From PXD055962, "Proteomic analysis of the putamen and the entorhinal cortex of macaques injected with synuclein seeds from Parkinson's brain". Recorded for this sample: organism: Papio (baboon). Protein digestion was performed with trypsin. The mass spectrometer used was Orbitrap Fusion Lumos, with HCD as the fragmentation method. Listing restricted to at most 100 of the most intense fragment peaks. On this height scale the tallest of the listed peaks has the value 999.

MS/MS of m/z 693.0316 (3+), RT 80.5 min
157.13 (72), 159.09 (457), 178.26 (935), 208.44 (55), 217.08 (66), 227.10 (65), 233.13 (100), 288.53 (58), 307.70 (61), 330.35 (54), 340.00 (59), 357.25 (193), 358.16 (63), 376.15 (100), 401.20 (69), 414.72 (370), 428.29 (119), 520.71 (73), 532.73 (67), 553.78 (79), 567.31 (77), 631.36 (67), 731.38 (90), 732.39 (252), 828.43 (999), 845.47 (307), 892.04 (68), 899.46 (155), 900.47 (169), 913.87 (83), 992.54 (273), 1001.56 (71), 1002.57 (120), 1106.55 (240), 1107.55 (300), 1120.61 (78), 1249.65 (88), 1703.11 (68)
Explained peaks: 357.25 [y3 +PLK], 428.29 [y4 +A], 731.38 [y6 +E[+14.0157]C[+57.0215]], 828.43 [y7 +P], 414.72 [y7^2], 899.46 [y8 +A], 732.39 [b6], 845.47 [b7 +I], 992.54 [b8 +F], 1249.65 [b10 +WA], 567.31 [b5-18], 358.16 [EDL internal], 159.09 [immonium W], 900.47 [y8 13C]
Ranked matches:
1. KEDLVFIFWAPE[+14.0157]C[+57.0215]APLK (prob. 90%)
Mods: methylation on E12 and carbamidomethylation on C13; Precursor error: -1.2 ppm; Neutral mass: 2076.073 Da; Stretches of unproven order: K1-F6, E12-C13, P15-K17